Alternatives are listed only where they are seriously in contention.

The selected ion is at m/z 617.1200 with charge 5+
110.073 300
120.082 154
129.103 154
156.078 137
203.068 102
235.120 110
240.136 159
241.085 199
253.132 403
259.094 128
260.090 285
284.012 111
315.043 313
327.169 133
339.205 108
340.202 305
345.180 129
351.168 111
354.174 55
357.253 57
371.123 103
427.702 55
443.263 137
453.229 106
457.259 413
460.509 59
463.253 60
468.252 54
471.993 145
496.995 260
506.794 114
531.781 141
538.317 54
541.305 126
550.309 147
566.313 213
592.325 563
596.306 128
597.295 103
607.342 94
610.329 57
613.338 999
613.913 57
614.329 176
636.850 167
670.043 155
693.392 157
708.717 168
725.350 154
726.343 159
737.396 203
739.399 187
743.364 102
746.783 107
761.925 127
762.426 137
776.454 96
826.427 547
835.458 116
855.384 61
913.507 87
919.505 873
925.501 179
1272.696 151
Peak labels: 156.078 = y1 | 253.132 = y2 | 592.325 = y5 | 739.399 = y6 | 826.427 = y7 | 925.501 = y8 | 463.253 = y8^2 | 531.781 = y9^2 | 1272.696 = y11 | 636.850 = y11^2 | 693.392 = y12^2 | 761.925 = y13^2 | 835.458 = y14^2 | 919.505 = y16^2 | 613.338 = y16^3 | 670.043 = y18^3 | 737.396 = y20^3 | 743.364 = b6 | 235.120 = y2-H2O | 240.136 = b2-NH3 | 339.205 = b3-NH3 | 468.252 = b4-NH3 | 596.306 = b5-H2O | 597.295 = b5-NH3 | 725.350 = b6-H2O | 726.343 = b6-NH3 | 855.384 = b7-NH3 | 427.702 = b7-H2O^2 | 203.068 = internal-SD | 241.085 = internal-EE-H2O | 259.094 = internal-EE | 260.090 = internal-SDG | 340.202 = internal-PNK | 453.229 = internal-PAFH | 566.313 = internal-PAFHL | 110.073 = Imm-H | 120.082 = Imm-F | 762.426 = y13^2 M+1
Suggested sequence: QKVEEEESDGLPAFHLPLHVSFPNKPH
Chance of being right: 99%
Modified residues: none; Monoisotopic mass: 3080.5356 Da; Matched intensity: 71%; Bond coverage: 15 of 26; Precursor neutral mass: 3080.564 Da

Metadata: The analysed material came from Homo sapiens. The fragments were produced by HCD.